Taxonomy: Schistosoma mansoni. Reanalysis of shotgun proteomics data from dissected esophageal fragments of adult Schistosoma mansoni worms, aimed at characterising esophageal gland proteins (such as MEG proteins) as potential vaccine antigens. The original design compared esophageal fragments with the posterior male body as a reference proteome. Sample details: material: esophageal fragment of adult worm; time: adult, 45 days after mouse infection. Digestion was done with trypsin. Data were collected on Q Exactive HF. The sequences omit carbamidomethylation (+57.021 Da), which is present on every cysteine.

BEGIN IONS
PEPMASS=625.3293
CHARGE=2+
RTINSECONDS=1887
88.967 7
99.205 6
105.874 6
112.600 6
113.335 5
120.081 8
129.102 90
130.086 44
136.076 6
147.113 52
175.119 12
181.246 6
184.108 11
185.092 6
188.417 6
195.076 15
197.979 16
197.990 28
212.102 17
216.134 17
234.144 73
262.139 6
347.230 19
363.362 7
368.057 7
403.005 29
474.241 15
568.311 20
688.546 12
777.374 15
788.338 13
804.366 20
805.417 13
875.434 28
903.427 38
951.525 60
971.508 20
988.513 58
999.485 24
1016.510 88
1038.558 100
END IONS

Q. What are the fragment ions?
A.
- Imm-F, 120.08
- y1-H2O, 129.10
- y1-NH3, 130.09
- y1, 147.11
- a2, 184.11
- int PS, 185.09
- b2-NH3, 195.08
- b2, 212.10
- y2-H2O, 216.13
- y2, 234.14
- y3, 347.23
- y10(2+), 568.31
- b7, 804.37
- a8, 875.43
- b8, 903.43
- y8, 951.53
- b9-NH3, 999.49
- b9, 1016.51
- y9, 1038.56

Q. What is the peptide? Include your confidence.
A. NPSSDRFVLSK (99%)

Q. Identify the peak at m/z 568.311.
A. m/z 568.311 is y10(2+): the last 10 residues (PSSDRFVLSK), charge 2+.

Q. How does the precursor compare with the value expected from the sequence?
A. Theory gives m/z 625.3304; the error is then -1.8 ppm.

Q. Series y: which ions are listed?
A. y1, y2, y3, y8, y9 and y10.

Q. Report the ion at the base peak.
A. m/z 1038.558 = y9; the last 9 residues (SSDRFVLSK), charge 1+.